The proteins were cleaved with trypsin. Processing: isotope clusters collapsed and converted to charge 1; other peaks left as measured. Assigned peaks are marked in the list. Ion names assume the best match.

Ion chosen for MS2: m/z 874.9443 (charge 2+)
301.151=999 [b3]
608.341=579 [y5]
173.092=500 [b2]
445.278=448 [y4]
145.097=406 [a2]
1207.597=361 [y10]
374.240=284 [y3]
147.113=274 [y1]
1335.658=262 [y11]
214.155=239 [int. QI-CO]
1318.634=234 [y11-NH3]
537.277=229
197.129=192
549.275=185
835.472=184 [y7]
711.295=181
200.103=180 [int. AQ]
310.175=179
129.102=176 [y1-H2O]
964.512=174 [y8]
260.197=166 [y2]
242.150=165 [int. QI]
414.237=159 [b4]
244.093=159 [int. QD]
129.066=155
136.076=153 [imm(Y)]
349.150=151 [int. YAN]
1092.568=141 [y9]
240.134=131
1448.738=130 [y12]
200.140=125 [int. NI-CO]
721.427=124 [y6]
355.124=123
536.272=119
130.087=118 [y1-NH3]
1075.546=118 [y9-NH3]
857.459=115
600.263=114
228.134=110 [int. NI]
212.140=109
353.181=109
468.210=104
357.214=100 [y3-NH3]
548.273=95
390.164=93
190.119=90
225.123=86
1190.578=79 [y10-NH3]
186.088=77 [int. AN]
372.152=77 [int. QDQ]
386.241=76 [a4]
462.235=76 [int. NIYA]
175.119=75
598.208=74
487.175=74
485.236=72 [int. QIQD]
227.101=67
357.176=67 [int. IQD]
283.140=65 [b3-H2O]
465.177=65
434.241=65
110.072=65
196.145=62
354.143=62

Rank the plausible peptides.
1) TAQIQDQENIYANIK	0.99

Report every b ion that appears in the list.
b2, b3 and b4.

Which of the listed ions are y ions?
y1, y2, y3, y4, y5, y6, y7, y8, y9, y10, y11 and y12.

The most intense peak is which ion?
That's b3 at m/z 301.151, in other words the first 3 residues (TAQ), charge 1+.

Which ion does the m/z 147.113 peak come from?
Ion y1 is the peak at m/z 147.113: the last residue (K), charge 1+.